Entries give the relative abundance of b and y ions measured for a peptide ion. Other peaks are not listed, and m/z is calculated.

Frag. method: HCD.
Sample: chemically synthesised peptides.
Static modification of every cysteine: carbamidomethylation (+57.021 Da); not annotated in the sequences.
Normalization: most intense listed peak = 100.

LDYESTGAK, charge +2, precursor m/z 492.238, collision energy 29
[147.113, 3] = y1,
[218.150, 3] = y2,
[229.118, 28] = b2,
[275.171, 8] = y3,
[376.219, 8] = y4,
[378.182, 7] = y7²⁺,
[463.251, 31] = y5,
[592.294, 31] = y6,
[755.357, 100] = y7,
[870.384, 80] = y8

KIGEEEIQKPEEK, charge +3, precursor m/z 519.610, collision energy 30
[147.113, 7] = y1,
[315.676, 20] = y5²⁺,
[343.671, 2] = b6²⁺,
[428.250, 2] = b4,
[436.248, 1] = y7²⁺,
[502.251, 4] = y4,
[557.293, 10] = b5,
[565.290, 2] = y9²⁺,
[630.346, 100] = y5,
[658.322, 13] = y11²⁺,
[686.336, 58] = b6,
[714.864, 9] = y12²⁺,
[758.404, 7] = y6,
[799.420, 42] = b7,
[871.488, 2] = y7,
[927.478, 7] = b8,
[1000.531, 2] = y8

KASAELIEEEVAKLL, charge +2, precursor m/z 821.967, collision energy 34
[132.102, 9] = y1,
[200.139, 100] = b2,
[245.186, 22] = y2,
[287.171, 6] = b3,
[357.213, 6] = b7²⁺,
[358.208, 6] = b4,
[373.281, 37] = y3,
[421.735, 3] = b8²⁺,
[444.318, 16] = y4,
[486.256, 6] = b9²⁺,
[487.251, 19] = b5,
[550.777, 16] = b10²⁺,
[600.335, 31] = b6,
[699.877, 3] = b13²⁺,
[713.419, 41] = b7,
[756.419, 41] = b14²⁺,
[801.472, 3] = y7,
[842.462, 16] = b8,
[930.514, 6] = y8,
[971.504, 22] = b9,
[1043.598, 6] = y9,
[1100.547, 50] = b10,
[1199.615, 31] = b11,
[1270.652, 34] = b12